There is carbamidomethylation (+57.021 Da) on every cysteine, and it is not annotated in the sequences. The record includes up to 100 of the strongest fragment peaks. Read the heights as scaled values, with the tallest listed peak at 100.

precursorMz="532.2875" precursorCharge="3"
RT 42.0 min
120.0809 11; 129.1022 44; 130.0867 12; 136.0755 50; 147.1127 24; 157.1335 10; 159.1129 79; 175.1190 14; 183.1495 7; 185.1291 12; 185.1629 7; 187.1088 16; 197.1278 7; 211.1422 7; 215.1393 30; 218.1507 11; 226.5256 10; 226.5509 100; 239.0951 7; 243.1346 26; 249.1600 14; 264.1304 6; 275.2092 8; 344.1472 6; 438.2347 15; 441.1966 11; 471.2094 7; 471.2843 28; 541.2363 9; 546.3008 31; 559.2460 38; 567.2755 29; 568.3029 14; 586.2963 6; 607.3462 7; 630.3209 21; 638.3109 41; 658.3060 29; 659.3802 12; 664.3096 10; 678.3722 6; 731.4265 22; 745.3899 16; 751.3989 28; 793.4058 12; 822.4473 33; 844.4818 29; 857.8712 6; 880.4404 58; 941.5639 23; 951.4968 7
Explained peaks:
147.1127 → y1
218.1507 → y2
438.2347 → y4
567.2755 → y5
638.3109 → y6
751.3989 → y7
745.3899 → b7
129.1022 → y1-H2O
130.0867 → y1-NH3
249.1600 → a2
136.0755 → immonium Y
Call: LYKDAPGVLAEGYAK [high, 99%]
Modified residues: none | Elemental formula: C74H115N17O22 | Theoretical neutral mass: 1593.8403 Da | Precursor error: +0.3 ppm | Bond coverage: 7 of 14 | Protein match: Cytochrome P450 (FOMPIDRAFT_132141, S8F2E8) | Location: 49-63

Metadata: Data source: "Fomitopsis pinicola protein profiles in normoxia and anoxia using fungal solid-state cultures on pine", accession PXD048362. organism=Fomitopsis pinicola. Enzymatic digestion was performed using trypsin. Data acquired on Orbitrap Exploris 480.